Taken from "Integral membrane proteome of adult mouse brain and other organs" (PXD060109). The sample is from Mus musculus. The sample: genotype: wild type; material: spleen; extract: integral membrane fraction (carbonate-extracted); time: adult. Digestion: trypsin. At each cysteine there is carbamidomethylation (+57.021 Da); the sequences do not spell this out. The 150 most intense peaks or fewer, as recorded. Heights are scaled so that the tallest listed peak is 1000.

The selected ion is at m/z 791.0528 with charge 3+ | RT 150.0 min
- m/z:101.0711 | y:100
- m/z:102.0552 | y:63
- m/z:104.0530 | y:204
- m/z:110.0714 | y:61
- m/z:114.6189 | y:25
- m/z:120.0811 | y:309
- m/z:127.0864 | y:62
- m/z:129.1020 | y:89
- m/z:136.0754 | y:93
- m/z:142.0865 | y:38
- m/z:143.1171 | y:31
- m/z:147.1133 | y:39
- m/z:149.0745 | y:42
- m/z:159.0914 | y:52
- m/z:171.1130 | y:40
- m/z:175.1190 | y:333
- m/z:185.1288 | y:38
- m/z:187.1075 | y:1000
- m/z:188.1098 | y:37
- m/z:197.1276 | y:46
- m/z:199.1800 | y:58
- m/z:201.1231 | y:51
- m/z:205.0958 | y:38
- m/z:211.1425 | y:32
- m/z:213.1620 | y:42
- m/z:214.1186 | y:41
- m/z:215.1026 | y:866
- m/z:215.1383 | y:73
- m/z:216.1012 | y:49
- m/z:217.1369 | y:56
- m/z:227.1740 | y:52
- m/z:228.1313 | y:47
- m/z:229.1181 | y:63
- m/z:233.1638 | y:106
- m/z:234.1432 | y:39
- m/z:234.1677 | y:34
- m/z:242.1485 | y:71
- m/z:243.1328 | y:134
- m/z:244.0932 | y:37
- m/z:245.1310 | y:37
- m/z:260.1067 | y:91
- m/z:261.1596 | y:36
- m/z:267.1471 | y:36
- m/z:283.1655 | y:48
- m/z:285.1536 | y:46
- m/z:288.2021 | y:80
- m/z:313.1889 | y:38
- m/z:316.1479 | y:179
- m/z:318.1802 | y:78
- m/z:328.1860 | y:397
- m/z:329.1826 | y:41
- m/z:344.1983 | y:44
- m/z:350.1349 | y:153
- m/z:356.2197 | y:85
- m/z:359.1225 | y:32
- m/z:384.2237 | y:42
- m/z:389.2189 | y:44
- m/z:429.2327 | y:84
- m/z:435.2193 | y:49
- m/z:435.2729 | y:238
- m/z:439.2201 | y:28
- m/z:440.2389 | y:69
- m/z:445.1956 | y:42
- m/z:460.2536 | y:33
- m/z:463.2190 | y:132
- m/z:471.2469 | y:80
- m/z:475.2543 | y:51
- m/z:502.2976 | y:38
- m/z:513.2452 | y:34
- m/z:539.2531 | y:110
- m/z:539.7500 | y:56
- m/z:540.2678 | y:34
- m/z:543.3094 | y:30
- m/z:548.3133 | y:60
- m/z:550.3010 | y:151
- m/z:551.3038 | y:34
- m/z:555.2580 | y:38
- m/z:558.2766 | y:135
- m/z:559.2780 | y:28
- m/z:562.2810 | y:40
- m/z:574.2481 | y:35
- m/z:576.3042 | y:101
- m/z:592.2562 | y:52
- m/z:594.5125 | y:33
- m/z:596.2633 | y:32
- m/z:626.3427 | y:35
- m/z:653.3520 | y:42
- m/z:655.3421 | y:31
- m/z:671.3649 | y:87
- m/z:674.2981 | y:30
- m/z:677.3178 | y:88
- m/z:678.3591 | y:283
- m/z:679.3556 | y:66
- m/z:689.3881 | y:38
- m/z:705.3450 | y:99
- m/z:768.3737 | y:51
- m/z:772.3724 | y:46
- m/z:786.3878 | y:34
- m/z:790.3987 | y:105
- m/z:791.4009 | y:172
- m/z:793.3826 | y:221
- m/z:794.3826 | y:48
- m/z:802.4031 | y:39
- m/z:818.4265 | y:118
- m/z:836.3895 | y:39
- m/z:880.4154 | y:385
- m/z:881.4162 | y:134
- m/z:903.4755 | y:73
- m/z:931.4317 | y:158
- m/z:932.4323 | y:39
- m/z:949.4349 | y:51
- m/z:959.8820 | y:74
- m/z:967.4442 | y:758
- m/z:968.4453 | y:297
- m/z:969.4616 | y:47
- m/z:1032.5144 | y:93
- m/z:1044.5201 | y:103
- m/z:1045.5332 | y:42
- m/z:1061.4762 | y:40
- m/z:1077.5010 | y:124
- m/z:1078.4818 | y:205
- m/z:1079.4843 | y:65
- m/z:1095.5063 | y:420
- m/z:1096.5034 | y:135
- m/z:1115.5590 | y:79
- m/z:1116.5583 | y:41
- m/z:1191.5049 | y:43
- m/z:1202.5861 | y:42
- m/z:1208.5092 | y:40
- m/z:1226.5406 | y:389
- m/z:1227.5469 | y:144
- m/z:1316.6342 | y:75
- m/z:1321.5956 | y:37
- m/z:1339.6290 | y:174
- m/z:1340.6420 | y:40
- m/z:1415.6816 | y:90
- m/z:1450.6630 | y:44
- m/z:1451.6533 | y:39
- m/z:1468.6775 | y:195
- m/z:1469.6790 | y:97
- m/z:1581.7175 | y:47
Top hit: DVLFSDLIELMQSSDQDFLR - firm
Modifications: none | Theoretical neutral mass: 2370.1413 Da | Mass error: -2.0 ppm | Matched intensity: 70% | Bond coverage: 17 of 19 | Measured neutral mass: 2370.137 Da
Matched peaks: {"175.12": "y_1", "288.20": "y_2", "435.27": "y_3", "550.30": "y_4", "678.36": "y_5", "793.38": "y_6", "880.42": "y_7", "967.44": "y_8", "1095.51": "y_9", "1226.54": "y_10", "1339.63": "y_11", "1468.68": "y_12", "215.10": "b_2", "328.19": "b_3", "475.25": "b_4", "562.28": "b_5", "677.32": "b_6", "903.48": "b_8", "1032.51": "b_9", "949.43": "y_8-H2O", "1077.50": "y_9-H2O", "1078.48": "y_9-NH3", "539.25": "y_9-H2O++", "1450.66": "y_12-H2O", "187.11": "a_2", "199.18": "LI-CO internal", "201.12": "DL-CO internal", "215.14": "IE-CO internal", "217.14": "LM-CO internal", "227.17": "LI internal", "229.12": "DL internal", "233.16": "LF-CO internal", "243.13": "IE internal", "244.09": "DQ internal", "245.13": "LM internal", "260.11": "MQ internal", "261.16": "LF internal", "316.15": "SDL internal", "350.13": "FSD internal", "356.22": "LIE internal", "429.23": "SDLI internal", "463.22": "LFSD internal", "471.25": "DLIE internal", "101.07": "Imm-Q", "102.06": "Imm-E", "104.05": "Imm-M", "120.08": "Imm-F", "188.11": "a_2 isotope", "234.17": "LF-CO internal isotope", "539.75": "y_9-H2O++ isotope", "551.30": "y_4 isotope", "794.38": "y_6 isotope", "881.42": "y_7 isotope", "968.45": "y_8 isotope", "1079.48": "y_9-NH3 isotope", "1096.50": "y_9 isotope", "1227.55": "y_10 isotope", "1340.64": "y_11 isotope", "1469.68": "y_12 isotope"}
Probable second peptide in the scan: FGLALAVAGGVVNSALYNVDAGHR/3 at m/z 791.09, with b_2 205.10, b_3 318.18, b_4 389.22, y_4 440.24, y_7 768.37, y_8 931.43, y_9 1044.52, y_10 1115.56, y_11 1202.59, y_12 1316.63